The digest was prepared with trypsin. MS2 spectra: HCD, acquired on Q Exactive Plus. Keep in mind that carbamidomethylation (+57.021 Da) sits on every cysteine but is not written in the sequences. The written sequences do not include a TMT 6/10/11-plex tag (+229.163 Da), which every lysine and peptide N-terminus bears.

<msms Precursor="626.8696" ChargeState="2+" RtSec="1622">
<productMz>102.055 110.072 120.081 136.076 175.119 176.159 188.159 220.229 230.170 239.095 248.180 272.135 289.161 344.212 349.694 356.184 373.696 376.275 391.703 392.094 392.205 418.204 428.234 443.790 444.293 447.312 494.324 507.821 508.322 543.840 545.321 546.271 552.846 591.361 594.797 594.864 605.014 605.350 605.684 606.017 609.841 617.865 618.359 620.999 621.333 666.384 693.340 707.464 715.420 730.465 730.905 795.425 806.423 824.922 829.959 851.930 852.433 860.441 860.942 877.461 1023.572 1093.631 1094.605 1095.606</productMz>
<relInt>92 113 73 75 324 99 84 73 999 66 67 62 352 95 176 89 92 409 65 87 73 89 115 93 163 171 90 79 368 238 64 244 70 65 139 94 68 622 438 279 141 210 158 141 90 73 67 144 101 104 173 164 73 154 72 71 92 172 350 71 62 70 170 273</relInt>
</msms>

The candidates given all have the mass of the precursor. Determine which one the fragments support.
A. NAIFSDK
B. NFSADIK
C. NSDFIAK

Which one? C, NSDFIAK.

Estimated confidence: 0.99
Fragment assignments: 230.17 whole tag, 376.28 y1, 546.27 b3, 617.87 precursor-H2O^2+, 860.44 b6-NH3, 447.31 y2, 618.36 precursor-NH3^2+, 707.46 y4, 344.21 b1, 806.42 b5, 120.08 imm. F, 877.46 b6, 693.34 b4